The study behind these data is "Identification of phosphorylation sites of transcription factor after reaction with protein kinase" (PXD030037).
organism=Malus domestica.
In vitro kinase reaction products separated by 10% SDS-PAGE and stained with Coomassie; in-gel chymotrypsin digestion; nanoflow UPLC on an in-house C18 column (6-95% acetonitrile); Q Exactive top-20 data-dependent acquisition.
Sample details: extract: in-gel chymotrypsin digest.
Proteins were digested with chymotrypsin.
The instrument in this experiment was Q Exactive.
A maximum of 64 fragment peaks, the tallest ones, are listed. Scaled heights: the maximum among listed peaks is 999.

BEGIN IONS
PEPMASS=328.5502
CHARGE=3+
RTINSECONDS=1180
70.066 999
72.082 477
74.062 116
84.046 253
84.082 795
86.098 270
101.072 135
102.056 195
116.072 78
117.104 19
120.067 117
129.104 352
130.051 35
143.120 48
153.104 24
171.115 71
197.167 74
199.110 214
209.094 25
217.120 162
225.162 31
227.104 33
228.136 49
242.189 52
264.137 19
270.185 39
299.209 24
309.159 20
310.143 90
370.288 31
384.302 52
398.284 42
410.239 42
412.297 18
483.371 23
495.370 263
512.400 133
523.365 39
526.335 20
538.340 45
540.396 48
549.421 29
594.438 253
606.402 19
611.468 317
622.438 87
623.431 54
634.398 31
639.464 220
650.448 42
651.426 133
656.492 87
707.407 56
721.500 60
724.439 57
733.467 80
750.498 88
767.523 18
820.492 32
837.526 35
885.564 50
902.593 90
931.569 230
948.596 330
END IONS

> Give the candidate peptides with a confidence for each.
- KIKGLVQPT | 0.99

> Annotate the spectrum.
imm. P 70.07, imm. V 72.08, imm. T 74.06, imm. Q-NH3 84.05, imm. K-NH3 84.08, imm. L/I 86.10, imm. Q 101.07, y1-H2O 102.06, y1 120.07, y2-H2O 199.11, y2 217.12, b2-NH3 225.16, b2 242.19, GLV internal 270.19, b3 370.29, KGLV internal 398.28, IKGL internal 412.30, a5 512.40, b5-NH3 523.37, b5 540.40, a6 611.47, b6-NH3 622.44, b6 639.46, y7-H2O 724.44, b7-NH3 750.50, b7 767.52, y8-H2O 837.53

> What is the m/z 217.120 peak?
The signal at m/z 217.120 is annotated y2: the last 2 residues (PT), charge 1+.

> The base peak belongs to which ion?
m/z 70.066 is due to imm. P, that is, the immonium ion of proline.

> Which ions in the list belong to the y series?
y1 and y2.